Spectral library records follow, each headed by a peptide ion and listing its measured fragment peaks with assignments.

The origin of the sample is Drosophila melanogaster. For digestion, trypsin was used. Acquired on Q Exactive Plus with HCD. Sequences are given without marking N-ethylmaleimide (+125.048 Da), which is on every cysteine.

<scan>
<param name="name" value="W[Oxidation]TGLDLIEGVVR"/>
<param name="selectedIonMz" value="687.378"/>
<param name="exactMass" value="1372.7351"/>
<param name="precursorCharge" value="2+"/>
<productMz>97.240 102.056 110.072 120.081 129.103 130.065 136.076 137.117 157.076 159.092 175.087 175.119 183.149 185.071 185.128 199.181 215.139 231.113 250.119 258.124 276.135 286.119 304.130 343.141 430.278 456.224 488.238 559.320 571.252 669.365 672.405 678.370 785.489 874.463 900.516 1013.599 1070.622 1084.601 1171.671 1181.657</productMz>
<RelativeIntensity>105 70 158 226 105 107 144 70 101 79 283 144 66 108 66 74 62 131 73 220 218 212 288 63 172 86 73 217 145 240 239 1000 267 69 380 111 639 90 175 63</RelativeIntensity>
<ann>"" "immonium E" "" "" "" "" "" "" "" "immonium W" "a1" "y1" "" "" "" "" "" "" "" "" "a2" "b2-H2O" "b2" "b3-H2O" "y4" "b4-H2O" "" "y5" "b5-H2O" "" "y6" "precursor-H2O^2" "y7" "" "y8" "y9" "y10" "" "y11" ""</ann>
</scan>
Est. probability: 0.90

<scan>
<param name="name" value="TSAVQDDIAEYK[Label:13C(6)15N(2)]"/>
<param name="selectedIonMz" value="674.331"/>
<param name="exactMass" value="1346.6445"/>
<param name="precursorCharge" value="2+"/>
<productMz>101.072 110.072 120.081 129.103 136.076 137.117 143.118 155.127 161.092 171.077 171.113 175.119 189.087 201.124 228.135 229.119 242.114 260.124 318.191 331.198 359.193 447.234 518.271 631.355 642.835 666.840 709.319 719.389 746.382 822.403 861.409 935.489 971.455 972.442 989.468 1019.493 1020.487 1024.541 1088.536 1159.573</productMz>
<RelativeIntensity>139 164 152 188 177 238 255 284 282 508 177 149 357 288 133 628 1000 799 297 269 245 129 209 132 131 173 220 172 179 158 548 179 134 337 810 143 160 132 399 287</RelativeIntensity>
<ann>"immonium Q" "" "" "" "immonium Y" "y1-H2O" "internal AV-CO" "y1" "a2" "b2-H2O" "internal AV" "" "b2" "internal DI-CO" "internal VQ" "internal DI" "b3-H2O" "b3" "y2" "a4" "b4" "y3" "y4" "y5" "" "" "" "" "y6" "" "y7" "" "y8-H2O" "y8-NH3" "y8" "" "" "" "y9" "y10"</ann>
</scan>
Est. probability: 0.99

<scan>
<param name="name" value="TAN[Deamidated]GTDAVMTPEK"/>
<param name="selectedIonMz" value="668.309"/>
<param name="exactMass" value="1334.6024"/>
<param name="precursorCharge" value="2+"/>
<productMz>101.072 110.072 129.103 136.076 137.117 145.097 147.113 155.127 167.056 173.092 175.119 185.128 197.129 225.043 239.095 285.009 288.119 326.171 355.070 359.029 361.026 373.209 429.090 474.257 573.261 582.267 587.298 605.298 605.844 617.787 649.330 650.297 658.856 659.297 704.365 775.404 890.429 991.477 1048.502 1163.527</productMz>
<RelativeIntensity>206 166 249 83 162 1000 154 118 129 696 111 96 144 110 133 85 112 86 205 801 81 485 215 209 125 79 651 184 171 79 139 111 113 85 156 173 199 110 144 495</RelativeIntensity>
<ann>"" "" "y1-H2O" "" "" "a2" "y1" "" "" "b2" "" "" "" "" "" "" "b3" "" "" "" "" "y3" "" "y4" "y11-H2O^2" "y11^2" "" "y5" "" "y12^2" "" "" "" "" "y6" "y7" "y8" "y9" "y10" "y11"</ann>
</scan>
Est. probability: 0.99

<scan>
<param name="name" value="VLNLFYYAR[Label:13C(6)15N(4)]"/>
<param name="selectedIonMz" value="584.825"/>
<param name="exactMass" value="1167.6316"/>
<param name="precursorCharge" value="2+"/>
<productMz>84.082 86.097 87.056 102.055 110.072 120.081 129.103 136.076 183.150 185.128 185.165 199.181 200.140 201.124 213.160 215.139 227.176 228.135 235.144 252.180 263.139 299.139 322.188 326.171 327.203 397.209 398.229 419.228 454.771 516.282 544.278 582.291 702.329 729.360 795.450 842.445 908.534 939.459 956.487 1069.572</productMz>
<RelativeIntensity>49 1000 79 47 75 183 71 281 48 82 637 83 132 43 308 76 42 141 417 57 568 45 47 50 261 51 241 78 67 47 96 252 41 485 500 190 157 48 569 66</RelativeIntensity>
<ann>"" "immonium L/I" "immonium N" "" "" "immonium F" "" "immonium Y" "" "y1" "a2" "" "internal LN-CO" "" "b2" "" "" "internal LN" "" "" "" "" "" "" "b3" "" "" "y3" "" "" "" "y4" "" "y5" "" "y6" "" "y7-NH3" "y7" "y8"</ann>
</scan>
Est. probability: 0.99